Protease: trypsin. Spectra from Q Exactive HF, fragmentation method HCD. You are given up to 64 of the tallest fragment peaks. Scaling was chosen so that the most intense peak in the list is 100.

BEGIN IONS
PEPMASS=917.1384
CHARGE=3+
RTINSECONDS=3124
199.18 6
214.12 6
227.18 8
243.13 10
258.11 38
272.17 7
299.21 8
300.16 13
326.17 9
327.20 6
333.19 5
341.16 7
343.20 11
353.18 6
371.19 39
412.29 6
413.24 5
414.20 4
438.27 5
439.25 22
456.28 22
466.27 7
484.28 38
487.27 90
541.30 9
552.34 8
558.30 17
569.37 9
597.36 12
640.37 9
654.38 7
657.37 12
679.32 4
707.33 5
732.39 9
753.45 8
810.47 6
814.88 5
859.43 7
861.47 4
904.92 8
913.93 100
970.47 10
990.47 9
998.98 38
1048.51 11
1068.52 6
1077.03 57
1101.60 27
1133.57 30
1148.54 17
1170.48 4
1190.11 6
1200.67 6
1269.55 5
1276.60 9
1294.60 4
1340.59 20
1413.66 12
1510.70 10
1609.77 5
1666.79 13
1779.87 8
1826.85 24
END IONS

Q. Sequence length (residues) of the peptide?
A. Residues: 27.

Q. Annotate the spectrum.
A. 199.18 [internal LL-CO], 214.12 [internal GVG], 227.18 [internal LL], 243.13 [internal EL], 258.11 [b3], 300.16 [internal GEL], 327.20 [internal LGVG], 333.19 [y2], 341.16 [internal PGW], 343.20 [a4], 353.18 [b4-H2O], 371.19 [b4], 413.24 [internal GELL], 414.20 [internal PTSQ], 456.28 [a5], 466.27 [b5-H2O], 484.28 [b5], 487.27 [y4], 558.30 [y5], 569.37 [a6], 597.36 [b6], 654.38 [b7], 657.37 [y6], 679.32 [internal PTSQHQ], 707.33 [y13 2+], 753.45 [b8], 810.47 [b9], 814.88 [y15 2+], 859.43 [y8], 904.92 [y17-H2O 2+], 913.93 [y17 2+], 970.47 [y18 2+], 990.47 [y9], 998.98 [y19 2+], 1048.51 [y20 2+], 1068.52 [y21-NH3 2+], 1077.03 [y21 2+], 1133.57 [y22 2+], 1148.54 [y11], 1190.11 [y23 2+], 1276.60 [y12], 1413.66 [y13], 1826.85 [y17]

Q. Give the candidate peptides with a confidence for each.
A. AGELLLGVGIPTSQHQGTMSDVAPGWK - confident

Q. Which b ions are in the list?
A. b3, b4, b5, b6, b7, b8 and b9.

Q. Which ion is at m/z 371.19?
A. At m/z 371.19: b4, corresponding to the first 4 residues (AGEL), charge 1+.

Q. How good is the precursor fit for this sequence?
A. The m/z calculates to 917.1374, so the error is +1.0 ppm.

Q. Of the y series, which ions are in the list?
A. y2, y4, y5, y6, y8, y9, y11, y12, y13, y15, y17, y18, y19, y20, y21, y22 and y23.